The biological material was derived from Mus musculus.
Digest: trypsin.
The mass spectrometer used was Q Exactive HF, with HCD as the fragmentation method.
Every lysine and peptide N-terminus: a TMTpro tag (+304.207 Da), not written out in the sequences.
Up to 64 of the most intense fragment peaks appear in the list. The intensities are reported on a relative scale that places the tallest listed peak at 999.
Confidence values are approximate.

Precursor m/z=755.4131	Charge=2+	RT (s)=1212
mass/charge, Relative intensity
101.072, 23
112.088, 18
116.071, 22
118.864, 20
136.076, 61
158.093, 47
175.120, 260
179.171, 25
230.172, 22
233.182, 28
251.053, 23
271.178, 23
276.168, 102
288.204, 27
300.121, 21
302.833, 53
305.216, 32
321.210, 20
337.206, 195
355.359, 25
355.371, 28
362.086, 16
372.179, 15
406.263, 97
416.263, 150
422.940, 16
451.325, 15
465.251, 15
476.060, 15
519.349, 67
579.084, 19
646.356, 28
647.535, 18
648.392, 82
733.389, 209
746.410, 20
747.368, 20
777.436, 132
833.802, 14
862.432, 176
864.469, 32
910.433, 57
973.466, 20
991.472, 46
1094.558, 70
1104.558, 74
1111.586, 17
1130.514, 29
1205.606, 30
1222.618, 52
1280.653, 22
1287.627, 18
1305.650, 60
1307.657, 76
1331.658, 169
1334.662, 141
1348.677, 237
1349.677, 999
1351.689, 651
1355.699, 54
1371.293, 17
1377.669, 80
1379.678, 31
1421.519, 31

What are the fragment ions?
y1 +R at 175.120, y2 +I at 288.204, y3 +Q at 416.263, y5 +TE at 646.356, y6 +S at 733.389, y7 +E at 862.432, y8 +E at 991.472, y9 +L at 1104.558, b1 +T at 406.263, b2 +L at 519.349, b3 +E at 648.392, b4 +E at 777.436, b5 +S at 864.469, b7 +TE at 1094.558, b8 +Q at 1222.618, y1-NH3 at 158.093, y2-NH3 at 271.178, y8-H2O at 973.466, precursor-H2O++ at 746.410, LEE internal at 372.179, Imm-Q at 101.072, Imm-R-NH3 at 112.088, whole tag at 305.216

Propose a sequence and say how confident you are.
TLEESTEQIR
Confidence: high, 99%
Alternative assignments: none in contention

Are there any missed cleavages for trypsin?
None were missed.

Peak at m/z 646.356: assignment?
m/z 646.356 corresponds to y5, i.e. the last 5 residues (TEQIR), charge 1+.

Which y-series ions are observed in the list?
y1, y2, y3, y5, y6, y7, y8 and y9.